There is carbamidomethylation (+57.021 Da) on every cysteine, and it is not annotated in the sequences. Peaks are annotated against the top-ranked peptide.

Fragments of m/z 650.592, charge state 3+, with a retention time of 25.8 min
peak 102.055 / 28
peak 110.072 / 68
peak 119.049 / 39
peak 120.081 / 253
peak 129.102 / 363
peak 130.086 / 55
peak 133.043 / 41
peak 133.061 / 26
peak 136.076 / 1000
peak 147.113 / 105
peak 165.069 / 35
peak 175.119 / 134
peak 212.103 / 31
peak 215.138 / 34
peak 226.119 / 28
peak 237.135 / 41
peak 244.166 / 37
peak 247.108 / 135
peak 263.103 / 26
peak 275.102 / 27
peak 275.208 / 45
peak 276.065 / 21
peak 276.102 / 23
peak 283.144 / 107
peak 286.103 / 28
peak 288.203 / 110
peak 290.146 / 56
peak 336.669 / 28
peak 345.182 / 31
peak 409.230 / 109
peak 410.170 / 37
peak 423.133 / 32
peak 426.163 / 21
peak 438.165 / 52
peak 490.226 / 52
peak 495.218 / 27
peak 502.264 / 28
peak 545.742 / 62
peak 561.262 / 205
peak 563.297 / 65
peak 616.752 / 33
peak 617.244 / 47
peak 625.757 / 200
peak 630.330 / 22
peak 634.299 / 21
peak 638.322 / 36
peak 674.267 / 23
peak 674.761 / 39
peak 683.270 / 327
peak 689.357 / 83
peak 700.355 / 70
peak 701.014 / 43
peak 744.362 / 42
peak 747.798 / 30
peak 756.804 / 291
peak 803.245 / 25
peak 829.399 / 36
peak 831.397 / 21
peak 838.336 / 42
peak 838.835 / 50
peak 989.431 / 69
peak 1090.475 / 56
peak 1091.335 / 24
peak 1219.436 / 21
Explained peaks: y1 147.113 | y2 275.208 | y4 563.297 | y5 700.355 | y6 829.399 | y7 989.431 | y7^2+ 495.218 | y8 1090.475 | y8^2+ 545.742 | y9^2+ 625.757 | y10^2+ 683.270 | y11^2+ 756.804 | y12^2+ 838.336 | b2 275.102 | b3 438.165 | y1-18 129.102 | y1-17 130.086 | y9-18^2+ 616.752 | y9-17^2+ 617.244 | y10-18^2+ 674.267 | y10-17^2+ 674.761 | y11-18^2+ 747.798 | a2 247.108 | a3 410.170 | internal FD 263.103 | internal DC 276.065 | internal FDC 423.133 | internal YFD 426.163 | imm. E 102.055 | imm. H 110.072 | imm. F 120.081 | imm. C(cam) 133.043 | imm. Y 136.076 | y12^2+ iso1 838.835
Best candidate: (-17.03)-QYYFDCTCEHCQKK 0.99
Mods: cyclisation to pyroglutamate on the N-terminus
Elemental formula: C83H116N22O27S3
Theoretical neutral mass: 1948.7542 Da
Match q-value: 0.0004
Taxon: Homo sapiens
Observed mass: 1948.754 Da

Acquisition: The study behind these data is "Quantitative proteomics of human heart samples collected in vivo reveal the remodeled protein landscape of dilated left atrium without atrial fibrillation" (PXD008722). The biological source of the sample is Homo sapiens. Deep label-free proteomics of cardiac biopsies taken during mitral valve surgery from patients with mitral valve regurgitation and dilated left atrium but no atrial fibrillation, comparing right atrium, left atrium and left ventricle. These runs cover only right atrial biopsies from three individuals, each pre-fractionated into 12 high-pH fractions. Conditions of this sample: material: right atrium biopsy; clinical group: mitral valve regurgitation; fraction: 6. Enzymatic digestion was performed using trypsin. The peptide ions were fragmented by HCD; the mass spectrometer was Q Exactive.